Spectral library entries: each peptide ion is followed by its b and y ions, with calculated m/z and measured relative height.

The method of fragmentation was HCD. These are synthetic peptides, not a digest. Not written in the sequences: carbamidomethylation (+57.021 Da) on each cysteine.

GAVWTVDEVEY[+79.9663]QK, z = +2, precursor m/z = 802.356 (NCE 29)
147.113 14 y1+
228.134 19 b3+
414.214 15 b4+
515.261 7 b5+
518.201 20 y3+
647.244 21 y4+
688.792 17 y10++
746.312 27 y5+
875.355 6 y6+
990.382 68 y7+
1089.450 68 y8+
1190.498 100 y9+
1376.577 23 y10+

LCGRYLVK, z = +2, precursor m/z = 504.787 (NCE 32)
147.113 100 y1+
246.181 25 y2+
274.122 12 b2+
325.658 8 b5++
382.200 18 b6++
448.245 48 y7++
487.245 14 b4+
650.308 28 b5+
735.451 53 y6+
763.392 71 b6+
862.460 87 b7+
895.482 59 y7+

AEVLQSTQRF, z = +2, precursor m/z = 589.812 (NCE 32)
201.087 81 b2+
300.155 56 b3+
322.187 11 y2+
413.239 7 b4+
450.246 7 y3+
551.294 14 y4+
638.326 70 y5+
766.384 100 y6+
879.468 65 y7+
978.537 33 y8+

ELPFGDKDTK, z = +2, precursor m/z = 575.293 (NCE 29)
147.113 4 y1+
243.134 8 b2+
248.160 32 y2+
363.187 2 y3+
405.703 2 y7++
454.230 100 y8++
491.282 5 y4+
510.772 3 y9++
606.309 2 y5+
663.331 19 y6+
810.399 17 y7+
902.425 5 b8+
907.452 42 y8+

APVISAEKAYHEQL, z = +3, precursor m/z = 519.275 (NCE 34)
132.102 25 y1+
169.097 100 b2+
260.160 24 y2+
268.166 34 b3+
381.250 7 b4+
389.203 8 y3+
398.732 5 b8++
444.732 8 y7++
468.282 13 b5+
526.262 39 y4+
539.319 2 b6+
544.772 12 y9++
588.288 67 y10++
644.830 71 y11++
648.833 1 b12++
689.325 20 y5+
694.364 38 y12++
742.891 11 y13++
760.362 35 y6+
796.456 4 b8+
888.457 24 y7+
1017.500 11 y8+
1088.537 13 y9+
1175.569 41 y10+
1288.653 7 y11+
1387.722 2 y12+

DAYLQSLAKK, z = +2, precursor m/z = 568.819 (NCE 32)
147.113 16 y1+
187.071 29 b2+
275.208 19 y2+
337.713 1 y6++
346.245 18 y3+
350.135 66 b3+
394.255 10 y7++
459.329 13 y4+
463.219 10 b4+
475.787 39 y8++
511.306 14 y9++
546.361 54 y5+
674.420 88 y6+
787.504 100 y7+
791.393 2 b7+
950.567 43 y8+

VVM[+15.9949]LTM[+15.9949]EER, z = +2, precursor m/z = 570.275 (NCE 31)
175.119 15 y1+
199.144 58 b2+
304.162 18 y2+
341.147 2 y5++
346.180 57 b3+
397.689 3 y6++
433.204 9 y3+
459.264 2 b4+
471.207 36 y7++
520.741 18 y8++
560.311 1 b5+
580.240 23 y4+
681.287 85 y5+
794.371 100 y6+
941.407 89 y7+
1040.475 6 y8+

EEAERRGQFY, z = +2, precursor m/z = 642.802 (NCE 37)
182.081 79 y1+
259.092 43 b2+
329.150 47 y2+
330.130 5 b3+
386.191 13 b6++
413.720 100 y6++
414.702 23 b7++
478.241 6 y7++
478.731 40 b8++
513.759 81 y8++
552.265 48 b9++
578.281 49 y9++
615.273 7 b5+
670.331 22 y5+
771.374 6 b6+
828.396 18 b7+

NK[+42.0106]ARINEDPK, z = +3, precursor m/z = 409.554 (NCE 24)
147.113 8 y1+
244.166 100 y2+
285.156 22 b2+
356.193 2 b3+
370.214 4 b6++
434.735 3 b7++
436.235 2 y7++
471.754 16 y8++
492.249 20 b8++
512.294 2 b4+
556.807 5 y9++
625.378 3 b5+
739.421 2 b6+

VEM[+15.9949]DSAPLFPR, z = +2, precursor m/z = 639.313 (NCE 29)
175.119 5 y1+
229.118 20 b2+
272.172 35 y2+
315.192 5 y5++
376.154 7 b3+
419.240 15 y3+
491.181 4 b4+
525.258 11 y9++
532.324 4 y4+
578.213 2 b5+
589.779 3 y10++
629.377 100 y5+
649.250 4 b6+
700.414 30 y6+
787.446 34 y7+
902.473 46 y8+
1006.455 8 b9+
1049.508 23 y9+
1178.551 6 y10+

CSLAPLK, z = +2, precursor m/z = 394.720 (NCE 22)
147.113 42 y1+
248.070 41 b2+
260.197 10 y2+
271.189 4 y5++
357.250 91 y3+
361.154 29 b3+
428.287 70 y4+
432.191 27 b4+
529.244 7 b5+
541.371 100 y5+
628.403 53 y6+
642.328 8 b6+

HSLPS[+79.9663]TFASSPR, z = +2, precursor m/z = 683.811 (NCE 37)
175.119 21 y1+
225.098 100 b2+
272.172 9 y2+
338.182 20 b3+
359.204 5 y3+
517.273 10 y5+
765.389 15 y7+

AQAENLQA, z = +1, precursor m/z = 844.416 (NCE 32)
200.103 100 b2+
218.114 36 y2+
271.140 55 b3+
400.183 19 b4+
514.226 27 b5+
627.310 85 b6+